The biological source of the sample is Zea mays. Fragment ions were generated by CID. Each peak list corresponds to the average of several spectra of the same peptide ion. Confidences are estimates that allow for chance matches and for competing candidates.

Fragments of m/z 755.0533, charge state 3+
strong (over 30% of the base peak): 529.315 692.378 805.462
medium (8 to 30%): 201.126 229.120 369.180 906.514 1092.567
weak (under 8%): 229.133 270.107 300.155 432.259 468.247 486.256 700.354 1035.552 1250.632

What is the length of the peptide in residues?
The peptide has 22 residues.

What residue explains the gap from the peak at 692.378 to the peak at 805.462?
Peak-to-peak difference 113.084; matches leucine or isoleucine (L/I), residue mass 113.084.

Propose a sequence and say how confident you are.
{"VEASVVDLEAGTGETLYPGISR": "99%"}

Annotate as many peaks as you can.
y5 = 529.315 | y6 = 692.378 | y7 = 805.462 | y8 = 906.514 | b2 = 229.120 | a2 = 201.126 | b4-H2O = 369.180 | y10 = 1092.567 | y4 = 432.259 | b5-H2O = 468.247 | y9 = 1035.552 | b5 = 486.256 | b3 = 300.155 | y12 = 1250.632 | b7 = 700.354

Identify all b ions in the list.
b2, b3, b5 and b7.

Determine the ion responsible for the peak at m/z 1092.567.
That's y10 at m/z 1092.567, in other words the last 10 residues (GETLYPGISR), charge 1+.

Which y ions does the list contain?
y4, y5, y6, y7, y8, y9, y10 and y12.